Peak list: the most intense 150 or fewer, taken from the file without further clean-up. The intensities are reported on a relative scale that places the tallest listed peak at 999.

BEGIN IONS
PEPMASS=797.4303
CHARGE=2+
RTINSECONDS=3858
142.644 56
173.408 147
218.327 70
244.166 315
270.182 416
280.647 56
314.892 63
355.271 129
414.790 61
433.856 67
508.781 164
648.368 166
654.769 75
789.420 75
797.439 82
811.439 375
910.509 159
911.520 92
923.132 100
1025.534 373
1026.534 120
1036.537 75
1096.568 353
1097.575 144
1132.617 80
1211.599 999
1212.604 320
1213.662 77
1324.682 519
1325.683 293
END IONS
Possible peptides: {"VGILDADVYGFSIPK": "99%"}
Formula: C75H116N16O22; Calculated mass: 1592.8450 Da; Matched intensity: 77%; Backbone bonds with an ion: 8 of 14; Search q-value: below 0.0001; From protein: Iron-sulfur cluster carrier protein (minD, A0A0D8FSW5); Position in protein: 146-160; Observed mass: 1592.846 Da; Residues whose order the peaks leave open: V1-I3, G10-I13, P14-K15
Identified fragments: y(2) (244.166); y(6) (648.368); y(7) (811.439); y(8) (910.509); y(9) (1025.534); y(10) (1096.568); y(11) (1211.599); y(12) (1324.682); b(3) (270.182); y(8) 13C (911.520); y(9) 13C (1026.534); y(10) 13C (1097.575); y(11) 13C (1212.604); y(12) 13C (1325.683)

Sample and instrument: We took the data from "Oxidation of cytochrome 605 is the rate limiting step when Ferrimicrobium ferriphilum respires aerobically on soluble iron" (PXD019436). Source species: Ferrimicrobium acidiphilum DSM 19497. Recorded for this sample: strain: DSM 19497; material: cells. Cleaved with trypsin. Data were collected with HCD fragmentation on Orbitrap Fusion.